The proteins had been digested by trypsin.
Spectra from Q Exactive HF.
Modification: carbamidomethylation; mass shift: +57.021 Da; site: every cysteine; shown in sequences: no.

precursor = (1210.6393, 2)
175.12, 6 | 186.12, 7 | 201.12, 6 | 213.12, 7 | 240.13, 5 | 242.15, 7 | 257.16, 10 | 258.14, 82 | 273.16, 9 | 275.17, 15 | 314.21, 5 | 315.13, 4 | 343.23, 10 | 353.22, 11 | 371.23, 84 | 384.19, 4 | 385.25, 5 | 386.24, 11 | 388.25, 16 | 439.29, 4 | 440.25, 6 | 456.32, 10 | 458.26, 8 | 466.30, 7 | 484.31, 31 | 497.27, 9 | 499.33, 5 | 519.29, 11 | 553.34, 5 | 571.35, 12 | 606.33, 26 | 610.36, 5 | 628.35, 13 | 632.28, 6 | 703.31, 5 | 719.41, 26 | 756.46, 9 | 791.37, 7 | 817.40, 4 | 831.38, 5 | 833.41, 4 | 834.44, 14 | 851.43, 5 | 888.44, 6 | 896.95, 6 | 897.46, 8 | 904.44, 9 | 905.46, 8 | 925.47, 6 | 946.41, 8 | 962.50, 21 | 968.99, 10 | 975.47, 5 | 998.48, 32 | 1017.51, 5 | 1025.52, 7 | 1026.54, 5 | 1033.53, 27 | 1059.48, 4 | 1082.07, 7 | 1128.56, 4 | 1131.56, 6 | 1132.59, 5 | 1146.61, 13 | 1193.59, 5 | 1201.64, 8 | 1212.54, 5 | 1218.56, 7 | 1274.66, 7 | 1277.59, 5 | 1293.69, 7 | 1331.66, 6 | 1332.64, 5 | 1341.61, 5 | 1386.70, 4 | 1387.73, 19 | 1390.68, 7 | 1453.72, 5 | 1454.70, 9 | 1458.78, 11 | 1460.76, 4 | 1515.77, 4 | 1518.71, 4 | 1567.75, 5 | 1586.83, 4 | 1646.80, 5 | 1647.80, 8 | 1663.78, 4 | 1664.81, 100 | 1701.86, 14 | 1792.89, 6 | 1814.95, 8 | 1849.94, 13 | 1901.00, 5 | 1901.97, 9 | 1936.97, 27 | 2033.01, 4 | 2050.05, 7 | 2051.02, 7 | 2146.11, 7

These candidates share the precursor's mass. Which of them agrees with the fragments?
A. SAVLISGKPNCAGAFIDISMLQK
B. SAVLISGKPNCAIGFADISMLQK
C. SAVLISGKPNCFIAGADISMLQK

Which one? C, SAVLISGKPNCFIAGADISMLQK. The b and y ions that match come to 32 for A, 34 for B and 40 for C.

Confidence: 0.99
Annotation:
y2: 275.17
y3: 388.25
y4: 519.29
y5: 606.33
y6: 719.41
y7: 834.44
y8: 905.46
y9: 962.50
y10: 1033.53
y11: 1146.61
y12: 1293.69
y13: 1453.72
y14: 1567.75
y15: 1664.81
y16: 1792.89
y16²⁺: 896.95
y17: 1849.94
y17²⁺: 925.47
y18: 1936.97
y18²⁺: 968.99
y19: 2050.05
y19²⁺: 1025.52
y20²⁺: 1082.07
b3: 258.14
b4: 371.23
b5: 484.31
b6: 571.35
b7: 628.35
b8: 756.46
b12: 1274.66
b13: 1387.73
b14: 1458.78
b15: 1515.77
b16: 1586.83
b17: 1701.86
b17²⁺: 851.43
b18: 1814.95
b19: 1901.97
b20: 2033.01
b21: 2146.11
y2-H2O: 257.16
y7-NH3: 817.40
y8-NH3: 888.44
y15-H2O: 1646.80
y15-NH3: 1647.80
b3-H2O: 240.13
b4-H2O: 353.22
b5-H2O: 466.30
b6-H2O: 553.34
b7-H2O: 610.36
b22-H2O²⁺: 1128.56
a4: 343.23
a5: 456.32
prec-H2O²⁺: 1201.64
int(GK): 186.12
int(IS): 201.12
int(LQ): 242.15
int(SGK): 273.16
int(LIS): 314.21
int(AGAD): 315.13
int(ISGK): 386.24
int(PNCFI): 632.28